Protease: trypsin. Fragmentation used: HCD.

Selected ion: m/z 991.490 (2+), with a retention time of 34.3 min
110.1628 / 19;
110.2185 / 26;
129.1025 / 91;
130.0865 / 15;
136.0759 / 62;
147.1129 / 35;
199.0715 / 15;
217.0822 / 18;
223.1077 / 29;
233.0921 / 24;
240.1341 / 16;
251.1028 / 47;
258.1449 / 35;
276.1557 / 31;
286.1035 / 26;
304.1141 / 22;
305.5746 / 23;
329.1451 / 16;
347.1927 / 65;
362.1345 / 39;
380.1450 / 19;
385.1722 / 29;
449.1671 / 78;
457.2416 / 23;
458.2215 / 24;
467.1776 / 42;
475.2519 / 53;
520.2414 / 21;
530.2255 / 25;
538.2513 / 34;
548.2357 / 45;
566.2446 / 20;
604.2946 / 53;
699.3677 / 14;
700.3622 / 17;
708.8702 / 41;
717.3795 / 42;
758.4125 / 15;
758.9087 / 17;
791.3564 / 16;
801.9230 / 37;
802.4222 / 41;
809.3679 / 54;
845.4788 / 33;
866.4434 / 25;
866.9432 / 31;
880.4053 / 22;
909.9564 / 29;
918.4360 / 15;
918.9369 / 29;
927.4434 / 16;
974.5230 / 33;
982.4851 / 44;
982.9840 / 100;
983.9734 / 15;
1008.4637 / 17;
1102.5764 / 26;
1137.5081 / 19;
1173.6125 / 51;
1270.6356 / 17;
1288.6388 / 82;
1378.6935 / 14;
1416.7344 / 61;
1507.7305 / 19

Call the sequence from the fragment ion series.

The uncharged mass of the precursor at m/z 991.490 (2+) is 1980.965 Da.

y series | from C-terminus | start H2O + H+ (19.018):
y1 147.1129: +128.0951 = K
y2 276.1557: +129.0428 = E
y3 347.1927: +71.0370 = A
y4 475.2519: +128.0592 = Q
y5 604.2946: +129.0427 = E
y6 717.3795: +113.0849 = L/I
y7 845.4788: +128.0993 = K
y8 974.5230: +129.0442 = E
y9 1102.5764: +128.0534 = Q
y10 1173.6125: +71.0361 = A
y11 1288.6388: +115.0263 = D
y12 1416.7344: +128.0956 = K
MH+ - last y ion: 565.24 = residues not identified by this step

b series, N-terminal residue first, counted from a proton (1.007):
b2 251.1028: +250.0955 = a gap that could be S + Y
b3 380.1450: +129.0422 = E
b4 467.1776: +87.0326 = S
b5 566.2446: +99.0670 = V
b7 809.3679: +243.1233 = a gap that could be D + K, or R + S
b8 880.4053: +71.0374 = A
b9 1008.4637: +128.0584 = Q
b10 1137.5081: +129.0444 = E
b12 1378.6935: +241.1854 = a gap that could be K + L/I
b13 1507.7305: +129.0370 = E

These singly charged ions give only part of the sequence: <gap 250.0955>ESVKDAQEKLEQAEK. L stands for leucine or isoleucine, which have the same mass.

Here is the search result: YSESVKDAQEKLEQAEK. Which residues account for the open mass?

250.0955 = YS (calculated 250.095)
Total: 1980.964 Da calculated, 1980.965 Da from the precursor.

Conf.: 0.99
Peak annotations: 129.10 = y1-H2O, 130.09 = y1-NH3, 136.08 = Imm-Y, 147.11 = y1, 199.07 = internal SE-H2O, 217.08 = internal SE, 223.11 = a2, 233.09 = b2-H2O, 251.10 = b2, 258.14 = y2-H2O, 276.16 = y2, 286.10 = internal SES-H2O, 304.11 = internal SES, 329.15 = internal AQE, 347.19 = y3, 362.13 = b3-H2O, 380.15 = b3, 449.17 = b4-H2O, 457.24 = y4-H2O, 458.22 = y4-NH3, 467.18 = b4, 475.25 = y4, 538.25 = a5, 548.24 = b5-H2O, 566.24 = b5, 604.29 = y5, 699.37 = y6-H2O, 708.87 = y12++, 717.38 = y6, 758.41 = y13++, 758.91 = y13++ M+1, 791.36 = b7-H2O, 801.92 = y14++, 802.42 = y14++ M+1, 809.37 = b7, 845.48 = y7, 866.44 = y15++, 866.94 = y15++ M+1, 880.41 = b8, 909.96 = y16++, 918.44 = b16++, 918.94 = b16++ M+1, 974.52 = y8, 982.49 = precursor-H2O++, 982.98 = precursor-NH3++, 1008.46 = b9, 1102.58 = y9, 1137.51 = b10, 1173.61 = y10, 1270.64 = y11-H2O, 1288.64 = y11, 1378.69 = b12, 1416.73 = y12, 1507.73 = b13